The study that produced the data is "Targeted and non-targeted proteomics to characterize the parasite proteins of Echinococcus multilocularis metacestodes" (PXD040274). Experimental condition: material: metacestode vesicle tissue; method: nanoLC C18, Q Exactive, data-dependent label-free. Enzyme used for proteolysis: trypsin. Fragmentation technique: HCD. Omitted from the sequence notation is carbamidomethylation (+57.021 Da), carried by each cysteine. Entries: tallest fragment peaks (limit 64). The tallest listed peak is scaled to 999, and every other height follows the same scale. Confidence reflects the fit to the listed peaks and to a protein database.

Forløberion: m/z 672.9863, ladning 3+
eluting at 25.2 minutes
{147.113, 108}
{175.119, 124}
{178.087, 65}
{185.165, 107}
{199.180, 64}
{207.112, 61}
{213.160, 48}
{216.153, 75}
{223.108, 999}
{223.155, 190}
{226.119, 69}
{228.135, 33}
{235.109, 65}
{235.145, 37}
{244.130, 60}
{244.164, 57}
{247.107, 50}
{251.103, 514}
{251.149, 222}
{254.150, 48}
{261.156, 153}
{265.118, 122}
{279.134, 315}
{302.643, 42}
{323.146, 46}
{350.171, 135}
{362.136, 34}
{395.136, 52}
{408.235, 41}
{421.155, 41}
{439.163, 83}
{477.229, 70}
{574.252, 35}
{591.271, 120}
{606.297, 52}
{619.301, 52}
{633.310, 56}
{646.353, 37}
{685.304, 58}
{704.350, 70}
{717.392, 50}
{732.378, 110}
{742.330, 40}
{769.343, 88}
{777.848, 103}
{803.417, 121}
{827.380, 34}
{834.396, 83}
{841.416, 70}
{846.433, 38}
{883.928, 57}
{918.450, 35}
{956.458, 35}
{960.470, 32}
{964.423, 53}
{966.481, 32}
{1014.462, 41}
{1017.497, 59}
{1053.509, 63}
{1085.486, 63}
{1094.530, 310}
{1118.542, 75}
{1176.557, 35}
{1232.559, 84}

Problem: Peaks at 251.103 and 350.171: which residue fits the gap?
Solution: Measured gap 99.068 versus residue mass 99.068: a match to valine (V).

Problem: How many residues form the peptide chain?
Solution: Peptide length = 17 residues.

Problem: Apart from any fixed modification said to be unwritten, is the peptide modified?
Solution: The answer is no.

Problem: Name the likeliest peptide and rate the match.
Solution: SYVIANHFEDHINSENK, confident

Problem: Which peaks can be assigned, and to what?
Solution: 147.11 y1 | 185.17 VI-CO internal | 213.16 VI internal | 223.11 a2 | 223.16 HI-CO internal | 228.14 IN internal | 244.13 y2-NH3 | 251.10 b2 | 251.15 HI internal | 261.16 y2 | 323.15 ANH internal | 350.17 b3 | 477.23 y4 | 574.25 y5-NH3 | 591.27 y5 | 685.30 y11++ | 704.35 y6 | 742.33 y12++ | 769.34 y13-NH3++ | 777.85 y13++ | 834.40 y14++ | 841.42 y7 | 883.93 y15++ | 1085.49 y9 | 1232.56 y10
Looks chimeric with: EYSYAVEEVEK, 2+, precursor 673.31. Ions: 633.31 y5 | 732.38 y6 | 803.42 y7 | 966.48 y8 | 1053.51 y9